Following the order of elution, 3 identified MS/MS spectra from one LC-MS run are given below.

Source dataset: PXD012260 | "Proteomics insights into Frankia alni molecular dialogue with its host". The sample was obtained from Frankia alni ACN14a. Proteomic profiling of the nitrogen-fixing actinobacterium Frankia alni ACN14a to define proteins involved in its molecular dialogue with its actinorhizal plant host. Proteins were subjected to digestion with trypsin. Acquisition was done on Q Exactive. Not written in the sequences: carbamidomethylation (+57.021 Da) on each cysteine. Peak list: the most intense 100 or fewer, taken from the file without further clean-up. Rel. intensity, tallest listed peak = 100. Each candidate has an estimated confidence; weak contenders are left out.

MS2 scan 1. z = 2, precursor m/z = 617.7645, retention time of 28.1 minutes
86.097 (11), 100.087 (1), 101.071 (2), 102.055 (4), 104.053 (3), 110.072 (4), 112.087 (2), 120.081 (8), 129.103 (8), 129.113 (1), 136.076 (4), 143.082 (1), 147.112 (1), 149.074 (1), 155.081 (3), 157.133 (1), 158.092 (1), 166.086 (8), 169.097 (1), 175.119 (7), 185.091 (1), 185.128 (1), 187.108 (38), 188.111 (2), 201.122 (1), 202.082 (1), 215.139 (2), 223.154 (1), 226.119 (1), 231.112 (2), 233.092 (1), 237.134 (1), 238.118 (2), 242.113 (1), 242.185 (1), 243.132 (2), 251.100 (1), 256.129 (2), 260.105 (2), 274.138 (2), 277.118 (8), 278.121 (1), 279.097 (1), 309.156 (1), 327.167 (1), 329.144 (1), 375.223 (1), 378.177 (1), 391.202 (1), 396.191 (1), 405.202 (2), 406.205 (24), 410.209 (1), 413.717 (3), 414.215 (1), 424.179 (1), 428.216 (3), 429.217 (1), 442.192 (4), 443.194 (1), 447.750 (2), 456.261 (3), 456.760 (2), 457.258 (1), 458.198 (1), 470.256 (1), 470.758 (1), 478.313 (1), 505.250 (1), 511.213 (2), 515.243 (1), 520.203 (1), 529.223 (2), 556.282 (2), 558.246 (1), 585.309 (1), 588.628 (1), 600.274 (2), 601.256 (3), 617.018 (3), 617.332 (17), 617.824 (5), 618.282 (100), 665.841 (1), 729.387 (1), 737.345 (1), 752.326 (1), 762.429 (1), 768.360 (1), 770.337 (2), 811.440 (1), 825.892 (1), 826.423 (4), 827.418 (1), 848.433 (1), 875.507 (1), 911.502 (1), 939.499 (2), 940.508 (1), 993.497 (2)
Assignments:
mz,ion
187.108,y(2) +PA
274.138,y(3) +S
428.216,y(5) +PG
515.243,y(6) +S
279.097,b(2) +YD
169.097,y(2)-H2O
256.129,y(3)-H2O
410.209,y(5)-H2O
251.100,a(2)
242.113,internal-SPG
327.167,internal-PGTA
329.144,internal-SPGS
442.192,internal-PGTAD
529.223,internal-PGTADS
136.076,imm. Y
188.111,y(2) iso1
429.217,y(5) iso1
443.194,internal-PGTAD iso1
Putative peptide: YDPGTADSPGSPA (prob. 90%)
Formula: C52H75N13O22
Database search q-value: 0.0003
Measured neutral mass: 1233.514 Da

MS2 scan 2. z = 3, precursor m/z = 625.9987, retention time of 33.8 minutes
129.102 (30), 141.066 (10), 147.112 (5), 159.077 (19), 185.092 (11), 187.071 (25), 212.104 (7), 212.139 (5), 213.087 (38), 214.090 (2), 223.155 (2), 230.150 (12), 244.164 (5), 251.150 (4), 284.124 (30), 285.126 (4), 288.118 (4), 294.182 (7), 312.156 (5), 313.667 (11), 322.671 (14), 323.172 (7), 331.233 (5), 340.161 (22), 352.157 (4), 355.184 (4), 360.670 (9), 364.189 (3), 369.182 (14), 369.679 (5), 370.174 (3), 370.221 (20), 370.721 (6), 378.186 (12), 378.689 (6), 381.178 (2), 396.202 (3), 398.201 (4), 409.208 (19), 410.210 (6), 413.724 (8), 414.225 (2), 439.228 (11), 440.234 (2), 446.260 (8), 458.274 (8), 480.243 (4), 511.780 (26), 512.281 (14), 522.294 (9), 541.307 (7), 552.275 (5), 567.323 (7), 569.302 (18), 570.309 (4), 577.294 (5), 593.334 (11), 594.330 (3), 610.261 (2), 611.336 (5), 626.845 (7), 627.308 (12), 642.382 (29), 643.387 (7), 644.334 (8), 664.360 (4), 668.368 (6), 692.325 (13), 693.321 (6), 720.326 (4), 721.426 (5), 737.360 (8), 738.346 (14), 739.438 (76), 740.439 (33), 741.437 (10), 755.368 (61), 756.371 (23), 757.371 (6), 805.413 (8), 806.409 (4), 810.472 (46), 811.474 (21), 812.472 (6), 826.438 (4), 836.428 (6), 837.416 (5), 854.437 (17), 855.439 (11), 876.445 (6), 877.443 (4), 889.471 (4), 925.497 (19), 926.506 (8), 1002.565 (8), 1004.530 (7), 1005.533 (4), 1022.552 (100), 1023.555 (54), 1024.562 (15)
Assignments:
mz,ion
147.112,y(1) +K
331.233,y(3) +LA
446.260,y(4) +D
642.382,y(6) +PV
739.438,y(7) +P
370.221,y(7)++
810.472,y(8) +A
925.497,y(9) +D
1022.552,y(10) +P
511.780,y(10)++
187.071,b(2) +GE
288.118,b(3) +T
755.368,b(7)
378.186,b(7)++
854.437,b(8) +V
129.102,y(1)-H2O
721.426,y(7)-H2O
1004.530,y(10)-H2O
398.201,b(4)-H2O
737.360,b(7)-H2O
738.346,b(7)-NH3
369.182,b(7)-H2O++
369.679,b(7)-NH3++
836.428,b(8)-H2O
837.416,b(8)-NH3
159.077,a(2)
826.438,a(8)
185.092,internal-PD-CO
212.104,internal-PN
212.139,internal-TK-H2O
213.087,internal-PD
230.150,internal-TK
284.124,internal-PDA
294.182,internal-PPV
312.156,internal-VPD
340.161,internal-PNQ
381.178,internal-PDAP
409.208,internal-PPVD
439.228,internal-PNQV
522.294,internal-PPVDL
577.294,internal-PDAPPV
593.334,internal-PPVDLA
214.090,internal-PD iso1
285.126,internal-PDA iso1
370.721,y(7)++ iso1
378.689,b(7)++ iso1
410.210,internal-PPVD iso1
440.234,internal-PNQV iso1
512.281,y(10)++ iso1
643.387,y(6) iso1
740.439,y(7) iso1
741.437,y(7) iso2
756.371,b(7) iso1
757.371,b(7) iso2
811.474,y(8) iso1
812.472,y(8) iso2
855.439,b(8) iso1
926.506,y(9) iso1
1005.533,y(10)-H2O iso1
1023.555,y(10) iso1
1024.562,y(10) iso2
Putative peptide: GETKPNQVPDAPPVDLAK (prob. 99%)
Formula: C82H134N22O28
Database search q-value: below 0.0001
Measured neutral mass: 1874.974 Da

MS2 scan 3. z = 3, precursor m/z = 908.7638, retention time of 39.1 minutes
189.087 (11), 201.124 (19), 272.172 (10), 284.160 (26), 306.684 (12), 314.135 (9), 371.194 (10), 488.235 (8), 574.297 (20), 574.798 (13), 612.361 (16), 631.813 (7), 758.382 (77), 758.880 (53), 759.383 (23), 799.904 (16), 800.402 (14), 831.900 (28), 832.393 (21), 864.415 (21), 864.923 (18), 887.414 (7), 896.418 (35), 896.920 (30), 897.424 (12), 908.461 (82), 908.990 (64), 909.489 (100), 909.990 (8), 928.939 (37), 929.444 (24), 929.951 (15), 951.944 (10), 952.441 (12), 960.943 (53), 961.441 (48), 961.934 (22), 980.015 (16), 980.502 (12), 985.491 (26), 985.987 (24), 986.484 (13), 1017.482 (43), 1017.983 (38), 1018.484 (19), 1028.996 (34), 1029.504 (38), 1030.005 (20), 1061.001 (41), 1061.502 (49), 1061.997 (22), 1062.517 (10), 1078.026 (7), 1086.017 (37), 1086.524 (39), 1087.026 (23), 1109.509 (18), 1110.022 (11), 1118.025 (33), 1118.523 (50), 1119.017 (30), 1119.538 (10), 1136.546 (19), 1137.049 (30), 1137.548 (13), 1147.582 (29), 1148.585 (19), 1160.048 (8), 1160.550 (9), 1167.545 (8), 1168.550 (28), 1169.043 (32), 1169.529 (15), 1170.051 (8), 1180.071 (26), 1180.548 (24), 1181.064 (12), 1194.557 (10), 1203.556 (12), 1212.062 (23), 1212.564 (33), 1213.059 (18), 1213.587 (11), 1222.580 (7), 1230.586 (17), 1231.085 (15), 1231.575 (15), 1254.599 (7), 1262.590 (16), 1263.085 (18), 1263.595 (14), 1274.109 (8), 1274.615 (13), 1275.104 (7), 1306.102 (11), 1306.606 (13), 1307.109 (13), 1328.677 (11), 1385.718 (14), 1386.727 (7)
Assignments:
mz,ion
272.172,y(2) +PR
612.361,y(5) +PSR
306.684,y(5)++
1147.582,y(10)
574.297,y(10)++
631.813,y(11)++ +D
758.382,y(14)++ +PGV
831.900,y(15)++ +M(ox)
896.418,y(16)++ +E
960.943,y(17)++ +E
1017.482,y(18)++ +L
1061.001,y(19)++ +S
1118.025,y(20)++ +N
1168.550,y(21)++ +T
1212.062,y(22)++ +S
1306.102,y(24)++ +ST
201.124,b(2) +LS
799.904,y(15)-CH4SO++
887.414,y(16)-H2O++
928.939,y(17)-CH4SO++
951.944,y(17)-H2O++
985.491,y(18)-CH4SO++
1028.996,y(19)-CH4SO++
1086.017,y(20)-CH4SO++
1109.509,y(20)-NH3++
1136.546,y(21)-CH4SO++
1180.071,y(22)-CH4SO++
1203.556,y(22)-NH3++
1274.109,y(24)-CH4SO++
284.160,b(3)-H2O
371.194,b(4)-H2O
189.087,internal-ST
314.135,internal-EPS
574.798,y(10)++ iso1
758.880,y(14)++ iso1
759.383,y(14)++ iso2
800.402,y(15)-CH4SO++ iso1
896.920,y(16)++ iso1
897.424,y(16)++ iso2
929.444,y(17)-CH4SO++ iso1
929.951,y(17)-CH4SO++ iso2
952.441,y(17)-H2O++ iso1
961.441,y(17)++ iso1
961.934,y(17)++ iso2
985.987,y(18)-CH4SO++ iso1
986.484,y(18)-CH4SO++ iso2
1017.983,y(18)++ iso1
1018.484,y(18)++ iso2
1029.504,y(19)-CH4SO++ iso1
1030.005,y(19)-CH4SO++ iso2
1061.502,y(19)++ iso1
1061.997,y(19)++ iso2
1086.524,y(20)-CH4SO++ iso1
1087.026,y(20)-CH4SO++ iso2
1118.523,y(20)++ iso1
1119.017,y(20)++ iso2
1137.049,y(21)-CH4SO++ iso1
1137.548,y(21)-CH4SO++ iso2
1148.585,y(10) iso1
1169.043,y(21)++ iso1
1212.564,y(22)++ iso1
1213.059,y(22)++ iso2
1274.615,y(24)-CH4SO++ iso1
1306.606,y(24)++ iso1
1307.109,y(24)++ iso2
Putative peptide: LSTSTNSLEEM(ox)PGVDTTFGEPSRPR (prob. 99%)
Formula: C113H182N32O44S
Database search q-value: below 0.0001
Measured neutral mass: 2723.270 Da